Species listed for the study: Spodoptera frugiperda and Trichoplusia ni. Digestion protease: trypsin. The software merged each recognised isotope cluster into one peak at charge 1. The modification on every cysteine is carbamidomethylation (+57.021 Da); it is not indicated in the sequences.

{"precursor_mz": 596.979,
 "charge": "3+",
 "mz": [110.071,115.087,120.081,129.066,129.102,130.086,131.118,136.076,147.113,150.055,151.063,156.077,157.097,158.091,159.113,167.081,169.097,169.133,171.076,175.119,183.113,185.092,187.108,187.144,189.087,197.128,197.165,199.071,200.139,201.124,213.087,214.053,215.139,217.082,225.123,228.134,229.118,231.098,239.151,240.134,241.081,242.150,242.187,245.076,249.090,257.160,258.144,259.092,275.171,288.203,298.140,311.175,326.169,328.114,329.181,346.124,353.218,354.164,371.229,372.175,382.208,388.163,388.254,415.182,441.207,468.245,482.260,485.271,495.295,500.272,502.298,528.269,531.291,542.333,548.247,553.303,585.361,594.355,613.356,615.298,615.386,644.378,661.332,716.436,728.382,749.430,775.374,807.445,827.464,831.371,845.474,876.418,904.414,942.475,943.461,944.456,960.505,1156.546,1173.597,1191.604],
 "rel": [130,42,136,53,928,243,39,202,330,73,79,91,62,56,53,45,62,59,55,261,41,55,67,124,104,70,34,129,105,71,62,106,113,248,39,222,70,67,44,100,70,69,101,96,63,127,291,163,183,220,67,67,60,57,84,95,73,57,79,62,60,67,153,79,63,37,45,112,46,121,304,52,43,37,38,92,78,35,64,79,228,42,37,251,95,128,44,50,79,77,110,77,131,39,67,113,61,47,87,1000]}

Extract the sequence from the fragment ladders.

The precursor has m/z 596.979 and charge 3+, which gives a neutral mass of 1787.915 Da.

y series from the C-terminal end, starting value H2O + H+ (19.018):
y1 147.113: +128.095 = K
y2 275.171: +128.058 = Q
y3 388.254: +113.083 = L/I
y4 502.298: +114.044 = N
y5 615.386: +113.088 = L/I
y6 716.436: +101.050 = T
y7 845.474: +129.038 = E
y8 960.505: +115.031 = D
Step from the last y ion to MH+: 828.42 = residues not identified by this step

b ions, from the N-terminus, starting at a proton (1.007):
b2 242.187: +241.180 = a gap, perhaps K + L/I
b3 371.229: +129.042 = E
b4 500.272: +129.043 = E
b5 613.356: +113.084 = L/I
b6 728.382: +115.026 = D
b8 944.456: +216.074 = a gap, perhaps D + T, or E + S

Given the precursor mass, the b ion at 728.382 and the y ion at 960.505 break bonds that are 101.04 apart: T

Putting the steps together: {241.180}EELDTDETLNLQK. This is not a full sequence. Mass does not tell L from I, so L stands for either.

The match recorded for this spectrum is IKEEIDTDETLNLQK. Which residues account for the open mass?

IK accounts for the 241.180 gap (calc. 241.179).
Its calculated mass is 1787.915 Da, and the precursor gives 1787.915.

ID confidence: confident
Assignments:
ion	m/z
y1-H2O+	129.10
y1-NH3+	130.09
y1+	147.11
b2+	242.19
y2-H2O+	257.16
y2-NH3+	258.14
y2+	275.17
internal TDE-H2O	328.11
internal TLN	329.18
internal TDE	346.12
b3-H2O+	353.22
internal EEI-H2O	354.16
b3+	371.23
internal EEI	372.18
y3+	388.25
b4-H2O+	482.26
y4-NH3+	485.27
b4+	500.27
y4+	502.30
a5+	585.36
b5+	613.36
y5+	615.39
y6+	716.44
b6+	728.38
y7-H2O+	827.46
y7+	845.47
b8+	944.46
y8+	960.51
b10-H2O+	1156.55